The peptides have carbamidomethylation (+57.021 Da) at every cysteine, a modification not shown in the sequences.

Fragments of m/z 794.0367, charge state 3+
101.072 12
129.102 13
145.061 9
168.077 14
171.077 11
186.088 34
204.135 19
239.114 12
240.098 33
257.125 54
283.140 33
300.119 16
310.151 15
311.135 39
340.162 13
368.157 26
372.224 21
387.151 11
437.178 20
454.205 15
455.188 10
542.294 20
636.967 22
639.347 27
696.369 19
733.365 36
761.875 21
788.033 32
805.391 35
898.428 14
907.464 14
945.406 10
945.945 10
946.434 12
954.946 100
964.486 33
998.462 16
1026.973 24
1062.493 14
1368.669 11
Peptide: QGAAGSP[Oxidation]GESGPP[Oxidation]GPHGPNGPP[Oxidation]GPAGK
Probability correct: 70%
Runners-up: nothing close
Measured neutral mass: 2379.088 Da
Labelled peaks:
ion	m/z
a1	101.072
y1-H2O	129.102
int GS	145.061
b2-H2O	168.077
int P[Oxidation]G	171.077
b2	186.088
y2	204.135
b3-H2O	239.114
b3-NH3	240.098
b3	257.125
int GPAG	283.140
int P[Oxidation]GE	300.119
b4-H2O	310.151
b4-NH3	311.135
b5-NH3	368.157
y4	372.224
int SP[Oxidation]GE	387.151
b6-H2O	454.205
b6-NH3	455.188
y6	542.294
y7	639.347
y8	696.369
y16^2+	733.365
y17^2+	761.875
precursor-H2O^3+	788.033
y18^2+	805.391
y20^2+	898.428
y10	907.464
y21-H2O^2+	945.945
y21-NH3^2+	946.434
y21^2+	954.946
y11	964.486
y22^2+	998.462
y23^2+	1026.973
y24^2+	1062.493
y15	1368.669

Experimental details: Sample source (organism): Macrostomum lignano. Proteins were proteolysed with trypsin. Instrument used: Q Exactive. Fragmentation used: HCD.